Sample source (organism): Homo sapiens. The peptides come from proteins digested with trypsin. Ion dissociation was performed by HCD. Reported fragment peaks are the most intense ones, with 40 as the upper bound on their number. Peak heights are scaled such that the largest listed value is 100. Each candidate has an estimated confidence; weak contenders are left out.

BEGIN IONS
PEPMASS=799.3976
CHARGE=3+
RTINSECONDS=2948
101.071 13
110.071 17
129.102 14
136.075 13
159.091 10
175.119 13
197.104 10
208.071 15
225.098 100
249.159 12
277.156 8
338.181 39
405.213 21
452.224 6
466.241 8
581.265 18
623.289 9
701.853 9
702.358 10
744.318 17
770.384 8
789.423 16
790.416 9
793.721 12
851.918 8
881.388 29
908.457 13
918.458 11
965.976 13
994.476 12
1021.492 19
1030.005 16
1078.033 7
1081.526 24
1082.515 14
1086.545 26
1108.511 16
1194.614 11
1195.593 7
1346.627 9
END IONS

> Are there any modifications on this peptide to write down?
No reportable modification.

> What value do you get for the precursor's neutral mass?
2395.171 Da, where the mass equals 3 times (m/z − 1.00728).

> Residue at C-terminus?
That is arginine (R).

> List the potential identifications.
SHLQDLKDITHNIHYENYR, probability 99%

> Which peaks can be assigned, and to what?
* 225.098 = b2
* 338.181 = b3
* 881.388 = y6
* 1086.545 = y17^2+
* 1021.492 = b17-17^2+
* 581.265 = b5
* 744.318 = y5
* 110.071 = imm(H)
* 1030.005 = b17^2+
* 1108.511 = y8
* 965.976 = y15^2+
* 136.075 = imm(Y)
* 908.457 = b15^2+
* 175.119 = y1
* 101.071 = imm(Q)
* 994.476 = y7
* 793.721 = precursor-17^3+
* 702.358 = b12^2+ isotope
* 197.104 = a2
* 701.853 = b12^2+
* 1346.627 = y10
* 623.289 = y9^2+
* 770.384 = y18^3+
* 466.241 = b4
* 851.918 = y13^2+
* 1078.033 = y17-17^2+
* 452.224 = y3